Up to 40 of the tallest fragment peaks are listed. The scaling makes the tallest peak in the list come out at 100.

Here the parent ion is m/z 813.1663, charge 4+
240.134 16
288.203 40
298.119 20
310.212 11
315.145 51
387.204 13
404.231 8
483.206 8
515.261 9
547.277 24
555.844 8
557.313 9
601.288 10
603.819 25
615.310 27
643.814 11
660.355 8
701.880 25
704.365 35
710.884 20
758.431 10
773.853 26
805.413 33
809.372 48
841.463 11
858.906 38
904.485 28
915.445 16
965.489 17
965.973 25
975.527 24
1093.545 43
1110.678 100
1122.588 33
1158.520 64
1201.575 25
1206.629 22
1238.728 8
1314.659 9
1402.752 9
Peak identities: y2 288.203 | y5 615.310 | y10 1158.520 | y11²⁺ 643.814 | y13²⁺ 773.853 | y14²⁺ 809.372 | y15²⁺ 858.906 | y16²⁺ 915.445 | y17²⁺ 965.973 | b8 965.489 | b9 1093.545 | b9²⁺ 547.277 | b10 1206.629 | b10²⁺ 603.819 | b11²⁺ 660.355 | b12²⁺ 710.884 | b12-H2O 1402.752 | b12-H2O²⁺ 701.880
Match: DIMQNHLLQILTLVAMEKPASC(cam)QPDDIR, 90%
Modifications: carbamidomethylation on C22
Elemental formula: C139H233N39O44S3
Calculated monoisotopic mass: 3248.6356 Da
Explained intensity: 50%
Order taken from the database: D1-L8, M16-E17, P19-Q23, P24-D26, I27-R28
Apparently also in the isolation window: LLC(cam)GLGAGVC(cam)EAIFAVTPMETVK (3+, m/z 812.75): b3 387.204 | b5 557.313 | y6 704.365 | y7 805.413 | b9 841.463 | y8 904.485 | y10 1122.588 | b12 1201.575 | b13 1314.659

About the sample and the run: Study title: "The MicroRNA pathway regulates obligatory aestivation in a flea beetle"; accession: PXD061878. Sample origin: Psylliodes chrysocephalus. Sample conditions: material: whole body, adult females (pool of 4). Cleavage enzyme: trypsin. Acquisition details: instrument Q Exactive, fragmentation HCD.